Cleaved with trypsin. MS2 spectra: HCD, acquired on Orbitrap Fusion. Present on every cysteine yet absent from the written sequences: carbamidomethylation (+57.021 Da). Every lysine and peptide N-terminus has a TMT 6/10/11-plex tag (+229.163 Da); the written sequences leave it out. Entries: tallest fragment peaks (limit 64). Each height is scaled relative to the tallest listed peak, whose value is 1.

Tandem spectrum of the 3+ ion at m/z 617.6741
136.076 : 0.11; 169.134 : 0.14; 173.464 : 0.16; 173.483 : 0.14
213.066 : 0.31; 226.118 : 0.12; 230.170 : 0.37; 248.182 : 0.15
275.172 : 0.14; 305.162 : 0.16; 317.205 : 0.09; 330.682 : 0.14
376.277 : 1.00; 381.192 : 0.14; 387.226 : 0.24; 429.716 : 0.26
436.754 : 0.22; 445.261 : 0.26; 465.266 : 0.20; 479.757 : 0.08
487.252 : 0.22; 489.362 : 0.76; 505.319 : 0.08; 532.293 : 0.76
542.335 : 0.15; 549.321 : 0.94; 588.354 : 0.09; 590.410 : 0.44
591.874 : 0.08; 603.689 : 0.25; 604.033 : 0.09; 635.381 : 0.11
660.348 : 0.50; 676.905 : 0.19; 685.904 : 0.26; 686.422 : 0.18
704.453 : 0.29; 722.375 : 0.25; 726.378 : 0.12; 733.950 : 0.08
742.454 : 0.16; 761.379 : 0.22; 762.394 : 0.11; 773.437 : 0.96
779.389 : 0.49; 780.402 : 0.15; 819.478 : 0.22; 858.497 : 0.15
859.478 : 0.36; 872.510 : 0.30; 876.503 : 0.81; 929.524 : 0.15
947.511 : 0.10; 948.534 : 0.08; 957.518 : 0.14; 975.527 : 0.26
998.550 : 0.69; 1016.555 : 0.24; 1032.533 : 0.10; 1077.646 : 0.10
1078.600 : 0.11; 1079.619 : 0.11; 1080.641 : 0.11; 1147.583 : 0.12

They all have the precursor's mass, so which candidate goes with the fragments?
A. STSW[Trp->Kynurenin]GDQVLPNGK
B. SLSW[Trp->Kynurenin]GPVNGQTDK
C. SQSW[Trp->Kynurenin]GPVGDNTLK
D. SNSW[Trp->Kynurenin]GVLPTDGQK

The answer is SQSW[Trp->Kynurenin]GPVGDNTLK, option C.

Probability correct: 0.90
Marked peaks:
whole tag: 230.170
b1+: 317.205
y1+: 376.277
b2+: 445.261
y2+: 489.362
b3+: 532.293
y3+: 590.410
y4+: 704.453
b4+: 722.375
b5-H2O+: 761.379
b5+: 779.389
y5+: 819.478
y6-H2O+: 858.497
y6-NH3+: 859.478
y6+: 876.503
a7+: 947.511
b7-H2O+: 957.518
b7+: 975.527
b8+: 1032.533